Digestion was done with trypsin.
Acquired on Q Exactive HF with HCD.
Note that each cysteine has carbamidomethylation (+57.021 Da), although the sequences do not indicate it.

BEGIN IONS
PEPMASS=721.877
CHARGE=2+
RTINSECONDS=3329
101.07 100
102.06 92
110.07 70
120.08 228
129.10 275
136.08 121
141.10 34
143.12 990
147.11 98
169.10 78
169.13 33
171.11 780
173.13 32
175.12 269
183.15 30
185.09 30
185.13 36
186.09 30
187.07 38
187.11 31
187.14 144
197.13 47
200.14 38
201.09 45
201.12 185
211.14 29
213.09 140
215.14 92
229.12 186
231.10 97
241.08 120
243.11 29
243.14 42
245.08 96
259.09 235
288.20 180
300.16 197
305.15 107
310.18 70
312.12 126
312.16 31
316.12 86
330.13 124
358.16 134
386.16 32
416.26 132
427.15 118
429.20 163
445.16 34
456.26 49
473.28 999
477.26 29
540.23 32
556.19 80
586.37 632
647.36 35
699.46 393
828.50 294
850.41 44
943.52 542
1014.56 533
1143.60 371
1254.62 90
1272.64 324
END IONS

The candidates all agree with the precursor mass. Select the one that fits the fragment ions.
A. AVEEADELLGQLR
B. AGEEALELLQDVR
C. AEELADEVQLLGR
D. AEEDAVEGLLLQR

Final answer: A, AVEEADELLGQLR. Match counts for b and y ions: 14 for A, 1 for B, 4 for C and 7 for D.

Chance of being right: 99%
Peak identities: immonium Q at 101.07 | immonium E at 102.06 | a2 at 143.12 | b2 at 171.11 | y1 at 175.12 | internal GQ at 186.09 | internal AD at 187.07 | internal EA at 201.09 | internal VE-CO at 201.12 | internal EL-CO at 215.14 | internal VE at 229.12 | internal EE-CO at 231.10 | internal EE-H2O at 241.08 | internal EL at 243.14 | internal DE at 245.08 | internal EE at 259.09 | y2 at 288.20 | b3 at 300.16 | internal EEA-H2O at 312.12 | internal EAD at 316.12 | internal EEA at 330.13 | internal VEE at 358.16 | y3 at 416.26 | b4 at 429.20 | internal EEAD at 445.16 | y4-NH3 at 456.26 | y4 at 473.28 | y5 at 586.37 | y6 at 699.46 | y7 at 828.50 | y8 at 943.52 | y9 at 1014.56 | y10 at 1143.60 | y11-H2O at 1254.62 | y11 at 1272.64